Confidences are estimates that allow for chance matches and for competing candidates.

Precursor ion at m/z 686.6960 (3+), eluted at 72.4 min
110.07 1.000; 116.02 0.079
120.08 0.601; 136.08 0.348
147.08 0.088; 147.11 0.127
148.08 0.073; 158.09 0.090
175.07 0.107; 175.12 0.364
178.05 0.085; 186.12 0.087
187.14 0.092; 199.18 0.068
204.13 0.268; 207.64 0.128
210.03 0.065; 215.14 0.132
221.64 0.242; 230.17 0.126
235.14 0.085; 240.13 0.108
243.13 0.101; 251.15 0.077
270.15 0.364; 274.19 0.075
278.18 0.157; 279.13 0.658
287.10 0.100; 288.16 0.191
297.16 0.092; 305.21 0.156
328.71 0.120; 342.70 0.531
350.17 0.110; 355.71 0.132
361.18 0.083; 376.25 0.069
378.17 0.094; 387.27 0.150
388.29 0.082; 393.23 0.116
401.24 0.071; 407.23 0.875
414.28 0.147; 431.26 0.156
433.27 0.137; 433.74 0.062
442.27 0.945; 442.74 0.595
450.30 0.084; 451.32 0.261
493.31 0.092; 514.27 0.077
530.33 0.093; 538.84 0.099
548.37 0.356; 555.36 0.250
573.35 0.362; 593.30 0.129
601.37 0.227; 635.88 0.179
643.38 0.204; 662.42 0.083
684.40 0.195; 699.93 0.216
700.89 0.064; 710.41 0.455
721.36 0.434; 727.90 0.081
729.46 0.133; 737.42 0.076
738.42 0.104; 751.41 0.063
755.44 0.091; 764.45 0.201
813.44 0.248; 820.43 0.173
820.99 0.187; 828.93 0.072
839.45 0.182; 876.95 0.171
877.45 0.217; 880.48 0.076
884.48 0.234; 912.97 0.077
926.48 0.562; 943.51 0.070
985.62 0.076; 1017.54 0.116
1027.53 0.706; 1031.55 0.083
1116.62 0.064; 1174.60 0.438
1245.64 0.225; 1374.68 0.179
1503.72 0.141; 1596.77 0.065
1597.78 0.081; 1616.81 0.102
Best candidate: (+304.21)-HLEEAFTSEHWLVR, very high, 99%
Modified residues: a TMTpro tag on the N-terminus; Calculated monoisotopic mass: 2057.0655 Da; Explained intensity: 54%; Cleavages seen: 13 of 13; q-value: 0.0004; Protein match: Dolichyl-diphosphooligosaccharide--protein glycosyltransferase subunit STT3B (Stt3b, Q3TDQ1); Stretches of unproven order: none
Marked peaks: imm H (110.07); imm F (120.08); y1-NH3 (158.09); y1 (175.12); internal LE-CO (215.14); b1 2+ (221.64); internal LE (243.13); y2 (274.19); b2 2+ (278.18); intact tag (305.21); b3 2+ (342.70); y5 2+ (355.71); y3 (387.27); b4 2+ (407.23); a1 (414.28); b5-H2O 2+ (433.74); b1 (442.27); b5 2+ (442.74); y8 2+ (514.27); b2 (555.36); y4 (573.35); b3 (684.40); y5 (710.41); b4 (813.44); y6 (839.45); b5 (884.48); y7 (926.48); y8 (1027.53); b6 (1031.55); y9 (1174.60); y10 (1245.64); y11 (1374.68); y12 (1503.72); y13 (1616.81)

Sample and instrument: Species listed for the study: Acyrthosiphon pisum and Mus musculus. Experimental condition: material: tissue membrane protein fraction (pooled TMT mix of six tissues); tmt channels: kidney, heart, brain, liver, brown adipose tissue, white adipose tissue (2 replicates each), tissue mixture; extract: SDC-ACE enriched de-palmitoylated peptides; method: TMTpro labelling, high pH RP fractionation, Orbitrap Exploris 480, HCD; fraction: high pH fraction 04. Protein digestion was performed with trypsin. MS/MS fragmentation: HCD.